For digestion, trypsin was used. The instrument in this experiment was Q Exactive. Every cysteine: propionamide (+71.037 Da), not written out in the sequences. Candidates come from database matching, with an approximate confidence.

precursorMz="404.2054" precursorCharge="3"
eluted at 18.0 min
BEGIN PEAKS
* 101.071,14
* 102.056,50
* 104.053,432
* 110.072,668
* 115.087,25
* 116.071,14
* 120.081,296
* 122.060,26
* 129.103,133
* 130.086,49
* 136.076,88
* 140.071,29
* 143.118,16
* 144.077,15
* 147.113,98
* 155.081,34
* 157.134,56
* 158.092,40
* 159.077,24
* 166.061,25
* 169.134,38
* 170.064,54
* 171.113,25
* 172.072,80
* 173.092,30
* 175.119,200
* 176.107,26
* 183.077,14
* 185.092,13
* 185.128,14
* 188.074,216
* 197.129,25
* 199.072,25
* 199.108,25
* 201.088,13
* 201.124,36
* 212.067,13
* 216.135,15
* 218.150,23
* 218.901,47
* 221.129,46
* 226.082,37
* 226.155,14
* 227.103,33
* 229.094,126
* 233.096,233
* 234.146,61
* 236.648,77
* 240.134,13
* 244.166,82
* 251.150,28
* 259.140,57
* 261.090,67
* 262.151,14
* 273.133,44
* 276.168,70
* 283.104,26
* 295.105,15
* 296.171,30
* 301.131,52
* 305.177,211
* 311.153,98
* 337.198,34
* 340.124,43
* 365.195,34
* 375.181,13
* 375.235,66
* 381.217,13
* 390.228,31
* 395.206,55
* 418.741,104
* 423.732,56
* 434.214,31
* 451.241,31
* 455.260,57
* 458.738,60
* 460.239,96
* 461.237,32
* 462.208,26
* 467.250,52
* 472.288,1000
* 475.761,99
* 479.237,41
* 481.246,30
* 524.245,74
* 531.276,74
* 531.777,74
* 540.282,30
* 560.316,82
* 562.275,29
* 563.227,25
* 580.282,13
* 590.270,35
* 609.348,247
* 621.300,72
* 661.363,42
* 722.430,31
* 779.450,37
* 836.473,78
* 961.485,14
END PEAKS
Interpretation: MENGGLHPVTR (almost certain, 99%)
Mods: none; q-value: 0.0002; Measured neutral mass: 1209.594 Da
Annotation:
102.056	immonium E
104.053	immonium M
110.072	immonium H
143.118	internal GL-CO
144.077	internal NG-CO
158.092	y1-NH3
169.134	internal PV-CO
171.113	internal GL
172.072	internal NG
175.119	y1
197.129	internal PV
201.124	internal VT
229.094	internal NGG
233.096	a2
236.648	y4++
251.150	internal LH
259.140	y2-NH3
261.090	b2
276.168	y2
296.171	y5-H2O++
305.177	y5++
365.195	internal GGLH
375.235	y3
390.228	y7++
418.741	y8++
455.260	y4-NH3
467.250	y9-NH3++
472.288	y4
475.761	y9++
531.276	y10-H2O++
531.777	y10-H2O++ iso1
540.282	y10++
609.348	y5
722.430	y6
779.450	y7
836.473	y8